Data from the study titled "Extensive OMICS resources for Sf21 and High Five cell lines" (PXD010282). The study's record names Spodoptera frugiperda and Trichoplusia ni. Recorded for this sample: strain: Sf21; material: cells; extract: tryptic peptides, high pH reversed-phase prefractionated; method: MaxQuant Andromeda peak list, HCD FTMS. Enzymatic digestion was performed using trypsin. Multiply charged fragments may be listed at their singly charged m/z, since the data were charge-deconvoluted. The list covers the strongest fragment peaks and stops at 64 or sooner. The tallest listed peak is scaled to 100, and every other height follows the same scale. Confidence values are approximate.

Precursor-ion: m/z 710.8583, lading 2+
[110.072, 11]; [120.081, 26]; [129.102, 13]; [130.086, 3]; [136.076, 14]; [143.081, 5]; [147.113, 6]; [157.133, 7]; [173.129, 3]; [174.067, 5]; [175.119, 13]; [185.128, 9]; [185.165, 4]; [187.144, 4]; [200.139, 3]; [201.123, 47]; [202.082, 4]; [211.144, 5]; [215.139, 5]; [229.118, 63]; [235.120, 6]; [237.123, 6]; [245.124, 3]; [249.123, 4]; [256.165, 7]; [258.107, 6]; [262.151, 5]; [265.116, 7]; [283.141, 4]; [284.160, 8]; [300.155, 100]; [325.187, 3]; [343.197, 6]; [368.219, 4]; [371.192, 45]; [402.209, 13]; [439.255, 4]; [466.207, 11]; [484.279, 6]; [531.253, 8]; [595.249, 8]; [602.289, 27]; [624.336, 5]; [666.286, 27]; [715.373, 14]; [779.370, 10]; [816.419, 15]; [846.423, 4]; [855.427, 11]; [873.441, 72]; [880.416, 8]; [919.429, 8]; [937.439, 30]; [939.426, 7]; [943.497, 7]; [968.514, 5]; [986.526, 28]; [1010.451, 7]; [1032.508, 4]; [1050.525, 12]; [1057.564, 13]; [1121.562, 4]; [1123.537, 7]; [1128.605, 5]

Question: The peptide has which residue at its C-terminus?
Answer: The residue is arginine (R).

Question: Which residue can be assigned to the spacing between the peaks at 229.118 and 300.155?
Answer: The observed gap, 71.037, agrees with the residue mass of alanine (A), 71.037.

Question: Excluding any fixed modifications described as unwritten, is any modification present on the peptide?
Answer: Yes, it carries oxidation on M12.

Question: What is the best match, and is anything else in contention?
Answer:
* DLAALGTIAEGM[+15.9949]SR [99%]

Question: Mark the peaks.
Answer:
m/z 300.155: b3+
m/z 873.441: y9-CH4SO+
m/z 229.118: b2+
m/z 201.123: a2+
m/z 371.192: b4+
m/z 937.439: y9+
m/z 986.526: y10-CH4SO+
m/z 666.286: y6+
m/z 602.289: y6-CH4SO+
m/z 816.419: y8-CH4SO+
m/z 715.373: y7-CH4SO+
m/z 175.119: y1+
m/z 402.209: y4-CH4SO+
m/z 1057.564: y11-CH4SO+
m/z 1050.525: y10+
m/z 466.207: y4+
m/z 779.370: y7+
m/z 185.128: LA internal
m/z 919.429: y9-H2O+
m/z 595.249: y5+
m/z 880.416: y8+
m/z 531.253: y5-CH4SO+
m/z 157.133: LA-CO internal
m/z 256.165: LAA internal
m/z 258.107: AEG internal
m/z 343.197: a4+
m/z 484.279: b5+
m/z 143.081: AA internal
m/z 262.151: y2+
m/z 1128.605: y12-CH4SO+
m/z 624.336: b7-H2O+
m/z 215.139: TI internal
m/z 1121.562: y11+
m/z 1032.508: y10-H2O+
m/z 187.144: TI-CO internal
m/z 245.124: y2-NH3+

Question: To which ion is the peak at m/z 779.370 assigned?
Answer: That peak, m/z 779.370, is y7+: the last 7 residues (IAEGMSR), charge 1+.